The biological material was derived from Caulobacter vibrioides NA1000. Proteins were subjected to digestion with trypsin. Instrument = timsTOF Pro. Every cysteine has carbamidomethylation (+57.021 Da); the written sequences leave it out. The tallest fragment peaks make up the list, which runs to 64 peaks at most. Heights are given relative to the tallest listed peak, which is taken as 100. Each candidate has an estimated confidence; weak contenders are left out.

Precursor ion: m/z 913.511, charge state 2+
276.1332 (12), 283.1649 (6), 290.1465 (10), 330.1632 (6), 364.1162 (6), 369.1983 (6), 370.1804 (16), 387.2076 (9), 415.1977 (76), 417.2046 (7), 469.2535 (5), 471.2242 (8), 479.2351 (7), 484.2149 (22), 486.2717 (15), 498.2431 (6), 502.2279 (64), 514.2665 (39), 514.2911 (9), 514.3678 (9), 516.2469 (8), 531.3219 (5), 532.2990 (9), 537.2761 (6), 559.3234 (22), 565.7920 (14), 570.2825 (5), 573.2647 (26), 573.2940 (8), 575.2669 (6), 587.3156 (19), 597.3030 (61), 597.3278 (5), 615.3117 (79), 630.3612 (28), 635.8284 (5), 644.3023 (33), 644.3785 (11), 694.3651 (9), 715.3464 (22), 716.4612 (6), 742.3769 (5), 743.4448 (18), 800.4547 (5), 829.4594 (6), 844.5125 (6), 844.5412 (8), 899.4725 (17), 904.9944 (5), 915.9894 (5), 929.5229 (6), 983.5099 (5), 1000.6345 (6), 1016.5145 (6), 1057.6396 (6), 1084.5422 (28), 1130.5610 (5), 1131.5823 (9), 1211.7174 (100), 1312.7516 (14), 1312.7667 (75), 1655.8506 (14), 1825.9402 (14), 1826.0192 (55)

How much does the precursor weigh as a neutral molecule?
That works out to 1825.007 Da: (m/z − 1.00728) × 2.

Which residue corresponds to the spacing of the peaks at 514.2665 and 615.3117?
Observed difference: 101.0452. Matching residue: threonine (T). Residue mass: 101.0477.

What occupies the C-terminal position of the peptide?
Arginine (R).

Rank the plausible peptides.
* IDWVTPGGGVQTTLLIR (secure, 99%)

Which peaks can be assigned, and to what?
  514.3678 y4+
  716.4612 y6+
  844.5125 y7+
  1000.6345 y9+
  1057.6396 y10+
  1211.7174 y12+
  1312.7516 y13+
  415.1977 b3+
  514.2665 b4+
  615.3117 b5+
  597.3030 b5-H2O+
  694.3651 b6-H2O+
  387.2076 a3+
  486.2717 a4+
  587.3156 a5+
  904.9944 precursor-NH3++
  1826.0192 precursor+
Probably co-isolated: VAFQLALGQALAAAPDDR (2+, m/z 913.99): y2+ 290.1465, y4+ 502.2279, b5+ 559.3234, y5+ 573.2647, b6+ 630.3612, y6+ 644.3023, b7+ 743.4448, y11+ 1084.5422